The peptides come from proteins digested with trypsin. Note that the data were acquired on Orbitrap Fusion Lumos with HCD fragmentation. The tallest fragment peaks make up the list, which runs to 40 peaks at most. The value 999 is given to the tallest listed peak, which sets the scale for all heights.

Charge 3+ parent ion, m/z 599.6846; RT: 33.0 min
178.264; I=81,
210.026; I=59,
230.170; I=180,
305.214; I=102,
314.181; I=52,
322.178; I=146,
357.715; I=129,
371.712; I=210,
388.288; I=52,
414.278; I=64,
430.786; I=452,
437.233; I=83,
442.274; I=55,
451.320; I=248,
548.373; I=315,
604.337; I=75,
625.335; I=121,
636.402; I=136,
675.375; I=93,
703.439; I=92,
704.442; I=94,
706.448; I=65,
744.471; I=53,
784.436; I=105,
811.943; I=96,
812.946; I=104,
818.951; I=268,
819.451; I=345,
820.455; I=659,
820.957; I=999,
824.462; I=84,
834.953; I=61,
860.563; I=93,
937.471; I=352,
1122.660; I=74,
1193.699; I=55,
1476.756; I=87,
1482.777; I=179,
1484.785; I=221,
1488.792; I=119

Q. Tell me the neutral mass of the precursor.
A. 1796.032 Da. Working: subtract the proton mass 1.00728 from the m/z, then multiply by 3.

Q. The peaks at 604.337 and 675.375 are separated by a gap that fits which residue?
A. The peaks are 71.038 apart, matching alanine (A) with residue mass 71.037.

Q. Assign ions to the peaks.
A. 451.32 y1; 548.37 y2; 860.56 y5; 430.79 y5²⁺; 1122.66 y7; 1193.70 y8; 604.34 b3; 675.38 b4; 937.47 b6; 625.34 b9²⁺; 744.47 y4-NH3; 305.21 intact tag

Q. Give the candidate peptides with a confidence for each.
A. (+304.21)-GNQAFDVGRPK(+304.21) (prob. 0.90)

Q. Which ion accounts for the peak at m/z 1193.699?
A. m/z 1193.699 is y8: the last 8 residues (AFDVGRPK), charge 1+.

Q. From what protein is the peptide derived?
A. Cation-independent mannose-6-phosphate receptor (Igf2r, Q07113), residues 234 to 244.

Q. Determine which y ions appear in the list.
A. y1, y2, y5, y7 and y8.

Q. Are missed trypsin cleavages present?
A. Missed sites: 0.